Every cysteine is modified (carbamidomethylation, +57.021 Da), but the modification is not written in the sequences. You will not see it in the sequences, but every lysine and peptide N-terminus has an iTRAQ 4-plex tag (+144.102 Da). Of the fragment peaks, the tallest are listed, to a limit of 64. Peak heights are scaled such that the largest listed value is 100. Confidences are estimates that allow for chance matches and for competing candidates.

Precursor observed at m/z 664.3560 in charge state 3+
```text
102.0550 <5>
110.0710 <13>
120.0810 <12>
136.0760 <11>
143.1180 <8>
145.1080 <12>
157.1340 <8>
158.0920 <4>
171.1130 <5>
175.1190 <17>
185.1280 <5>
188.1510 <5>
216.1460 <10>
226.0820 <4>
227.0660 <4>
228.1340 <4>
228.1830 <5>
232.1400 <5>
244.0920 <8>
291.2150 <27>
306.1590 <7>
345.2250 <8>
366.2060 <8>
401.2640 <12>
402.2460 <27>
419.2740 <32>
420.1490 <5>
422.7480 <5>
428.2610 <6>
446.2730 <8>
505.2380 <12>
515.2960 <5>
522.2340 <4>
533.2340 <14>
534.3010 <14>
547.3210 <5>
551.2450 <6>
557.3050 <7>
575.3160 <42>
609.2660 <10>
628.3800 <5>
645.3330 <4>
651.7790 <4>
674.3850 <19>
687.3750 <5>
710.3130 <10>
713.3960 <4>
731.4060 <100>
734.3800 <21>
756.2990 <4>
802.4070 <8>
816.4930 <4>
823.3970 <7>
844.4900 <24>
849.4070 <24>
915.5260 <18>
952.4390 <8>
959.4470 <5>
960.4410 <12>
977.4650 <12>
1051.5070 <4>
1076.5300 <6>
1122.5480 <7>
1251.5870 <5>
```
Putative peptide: SITEVGIAVQDAEDQK
Probability correct: 99%
Other contenders: nothing close
Chemical formula: C79[13C]6H143N21[15N]2O31 | Mass error: -0.0 ppm | Backbone bonds with an ion: 14 of 15 | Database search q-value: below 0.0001 | Protein: Maestro heat-like repeat-containing protein family member 2B (Mroh2b, Q7M6Y6) | Organism: Mus musculus | Precursor neutral mass: 1990.046 Da | Stretches of unproven order: A12-E13
Marked peaks:
291.22 y1
419.27 y2
534.30 y3
734.38 y5
849.41 y6
977.47 y7
1076.53 y8
232.14 b1
345.23 b2
446.27 b3
575.32 b4
674.39 b5
731.41 b6
844.49 b7
915.53 b8
401.26 y2-H2O
402.25 y2-NH3
645.33 y4-H2O
959.45 y7-H2O
960.44 y7-NH3
428.26 b3-H2O
557.31 b4-H2O
713.40 b6-H2O
547.32 a4
816.49 a7
143.12 GI-CO internal
157.13 IA-CO internal
171.11 GI internal
185.13 IA internal
228.13 VQ internal
244.09 QD internal
102.06 imm E
145.11 tag ion

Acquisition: Biological source: Mus musculus. The sample: material: sperm; itraq mix: Cmtm4 knockout and wild type. The digestion used trypsin. Instrument | Q Exactive.